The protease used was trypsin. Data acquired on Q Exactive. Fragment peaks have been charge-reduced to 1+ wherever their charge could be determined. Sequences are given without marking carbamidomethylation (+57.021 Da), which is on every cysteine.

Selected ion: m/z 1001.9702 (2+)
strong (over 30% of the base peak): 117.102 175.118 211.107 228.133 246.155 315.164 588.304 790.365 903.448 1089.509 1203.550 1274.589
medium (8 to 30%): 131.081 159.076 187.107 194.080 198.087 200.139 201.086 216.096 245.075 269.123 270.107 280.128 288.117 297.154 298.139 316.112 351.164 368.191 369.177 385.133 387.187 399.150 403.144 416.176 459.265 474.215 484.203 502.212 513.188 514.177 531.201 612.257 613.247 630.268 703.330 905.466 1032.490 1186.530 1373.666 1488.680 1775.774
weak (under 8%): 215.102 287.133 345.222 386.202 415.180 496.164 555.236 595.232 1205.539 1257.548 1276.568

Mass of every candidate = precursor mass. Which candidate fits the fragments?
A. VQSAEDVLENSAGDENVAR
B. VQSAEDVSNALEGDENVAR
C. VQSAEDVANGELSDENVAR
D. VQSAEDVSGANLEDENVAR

C

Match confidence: 99%
Fragment annotation:
228.133 b2
1274.589 y12
790.365 y7
1089.509 y10
1203.550 y11
588.304 y5
903.448 y8
315.164 b3
211.107 b2-NH3
175.118 y1
246.155 y2
403.144 int SAED
459.265 y4
297.154 b3-H2O
159.076 int SA
1488.680 y14
703.330 y6
630.268 b6
1032.490 y9
245.075 int ED
368.191 b4-H2O
612.257 b6-H2O
216.096 int QS
387.187 int GELS
416.176 int QSAE
288.117 int SAE
201.086 int AE
270.107 int SAE-H2O
613.247 b6-NH3
131.081 int SA-CO
316.112 int AED
1373.666 y13
1186.530 y11-NH3
269.123 int QSA-H2O
198.087 int QS-H2O
369.177 b4-NH3
200.139 a2
298.139 b3-NH3
187.107 int DV-CO
345.222 y3
415.180 int AEDV
287.133 int QSA
386.202 b4
215.102 int DV